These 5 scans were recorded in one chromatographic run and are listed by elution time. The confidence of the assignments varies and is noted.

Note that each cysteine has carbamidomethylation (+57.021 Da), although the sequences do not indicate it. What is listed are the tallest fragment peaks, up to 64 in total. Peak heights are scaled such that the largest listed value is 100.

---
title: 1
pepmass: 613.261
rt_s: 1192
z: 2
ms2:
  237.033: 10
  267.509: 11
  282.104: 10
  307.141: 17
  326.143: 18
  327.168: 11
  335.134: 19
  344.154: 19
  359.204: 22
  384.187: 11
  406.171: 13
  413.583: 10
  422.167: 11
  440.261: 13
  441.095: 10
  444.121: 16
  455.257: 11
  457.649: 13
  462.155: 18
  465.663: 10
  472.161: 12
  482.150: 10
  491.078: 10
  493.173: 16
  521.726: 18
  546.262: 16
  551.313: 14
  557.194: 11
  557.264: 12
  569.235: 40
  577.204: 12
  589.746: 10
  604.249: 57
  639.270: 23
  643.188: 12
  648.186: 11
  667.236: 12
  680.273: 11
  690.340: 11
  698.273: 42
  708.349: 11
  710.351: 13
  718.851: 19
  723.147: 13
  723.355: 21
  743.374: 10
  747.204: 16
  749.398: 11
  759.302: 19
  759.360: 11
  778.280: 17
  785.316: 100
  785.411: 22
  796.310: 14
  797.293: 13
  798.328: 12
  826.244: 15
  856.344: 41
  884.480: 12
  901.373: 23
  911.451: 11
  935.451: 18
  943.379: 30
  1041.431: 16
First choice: QGPSASEFDCK
Match probability: 99%
Modified residues: only the fixed ones
Bond coverage: 7 of 10
Fragment matches:
m/z 307.141: y2
m/z 422.167: y3
m/z 569.235: y4
m/z 604.249: p-H2O++
m/z 639.270: b7-H2O
m/z 680.273: y5-H2O
m/z 698.273: y5
m/z 785.316: y6
m/z 856.344: y7
m/z 901.373: b9-H2O
m/z 943.379: y8

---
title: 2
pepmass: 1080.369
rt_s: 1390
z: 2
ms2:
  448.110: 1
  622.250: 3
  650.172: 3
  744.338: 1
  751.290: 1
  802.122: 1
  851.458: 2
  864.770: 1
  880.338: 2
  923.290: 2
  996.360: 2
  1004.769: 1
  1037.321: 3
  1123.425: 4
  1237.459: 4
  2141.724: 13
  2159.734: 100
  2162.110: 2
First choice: CDGDSDCLNGADEEGCEEK
Match probability: 90%
Modified residues: only the fixed ones
Bond coverage: 7 of 18
Fragment matches:
m/z 448.110: b4
m/z 622.250: y5
m/z 650.172: b6
m/z 751.290: y6
m/z 880.338: y7
m/z 923.290: b8
m/z 1037.321: b9
m/z 1123.425: y10
m/z 1237.459: y11
m/z 2159.734: p

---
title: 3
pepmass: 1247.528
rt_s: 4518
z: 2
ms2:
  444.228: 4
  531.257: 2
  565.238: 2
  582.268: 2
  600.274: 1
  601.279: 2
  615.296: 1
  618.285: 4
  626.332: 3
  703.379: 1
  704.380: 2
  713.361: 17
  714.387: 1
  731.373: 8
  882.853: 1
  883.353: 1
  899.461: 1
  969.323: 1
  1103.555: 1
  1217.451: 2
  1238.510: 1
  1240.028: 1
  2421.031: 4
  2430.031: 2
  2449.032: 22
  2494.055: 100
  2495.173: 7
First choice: CAVISSIPAGFSSTFECDGM[Oxidation]EGR
Match probability: 90%
Modified residues: oxidation on M20
Bond coverage: 8 of 22
Fragment matches:
m/z 444.228: b4
m/z 531.257: b5
m/z 565.238: y5
m/z 600.274: b6-H2O
m/z 618.285: b6
m/z 703.379: a7
m/z 713.361: b7-H2O
m/z 731.373: b7
m/z 899.461: b9
m/z 1103.555: b11
m/z 1217.451: y10
m/z 2494.055: p

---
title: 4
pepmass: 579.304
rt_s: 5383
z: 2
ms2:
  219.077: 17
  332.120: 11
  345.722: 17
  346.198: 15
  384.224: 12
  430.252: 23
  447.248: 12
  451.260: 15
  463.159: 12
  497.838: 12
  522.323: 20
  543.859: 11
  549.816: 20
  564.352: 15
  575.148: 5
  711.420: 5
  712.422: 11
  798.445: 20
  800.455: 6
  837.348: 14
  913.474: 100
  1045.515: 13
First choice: IMDSFLYLR
Match probability: 99%
Modified residues: none
Bond coverage: 5 of 8
Fragment matches:
m/z 451.260: y3
m/z 564.352: y4
m/z 711.420: y5
m/z 798.445: y6
m/z 913.474: y7

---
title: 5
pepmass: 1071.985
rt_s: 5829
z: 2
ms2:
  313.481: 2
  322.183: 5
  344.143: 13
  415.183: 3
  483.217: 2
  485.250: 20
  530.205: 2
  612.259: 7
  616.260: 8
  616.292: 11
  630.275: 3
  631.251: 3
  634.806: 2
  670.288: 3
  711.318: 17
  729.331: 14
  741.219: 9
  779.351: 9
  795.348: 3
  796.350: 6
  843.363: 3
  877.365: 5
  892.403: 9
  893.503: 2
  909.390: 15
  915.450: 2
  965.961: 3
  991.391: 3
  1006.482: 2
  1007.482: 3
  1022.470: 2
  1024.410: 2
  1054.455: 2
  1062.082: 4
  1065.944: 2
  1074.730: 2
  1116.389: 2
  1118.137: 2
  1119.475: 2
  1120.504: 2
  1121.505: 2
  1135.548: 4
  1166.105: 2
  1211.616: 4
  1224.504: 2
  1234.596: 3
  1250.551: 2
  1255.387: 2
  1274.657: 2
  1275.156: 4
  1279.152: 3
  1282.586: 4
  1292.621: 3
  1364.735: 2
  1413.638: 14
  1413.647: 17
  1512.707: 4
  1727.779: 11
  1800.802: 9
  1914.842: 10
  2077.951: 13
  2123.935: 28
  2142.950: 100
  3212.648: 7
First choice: DLDADTVMM[Oxidation]LINYM[Oxidation]YFR
Match probability: 50%
Other candidates: DLDADTVM[Oxidation]M[Oxidation]LINYMYFR [45%]
Too few site-determining ions to place the modification firmly.
Fragment matches (first sequence):
m/z 322.183: y2
m/z 344.143: b3
m/z 415.183: b4
m/z 485.250: y3
m/z 530.205: b5
m/z 631.251: b6
m/z 795.348: y5
m/z 843.363: b8-H2O
m/z 909.390: y6
m/z 1022.470: y7
m/z 1121.505: b10
m/z 1135.548: y8
m/z 1282.586: y9
m/z 1413.638: y10
m/z 1512.707: y11
m/z 1914.842: y15
m/z 2142.950: p

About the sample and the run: enzyme=trypsin. Measurements were performed with timsTOF Pro as the instrument.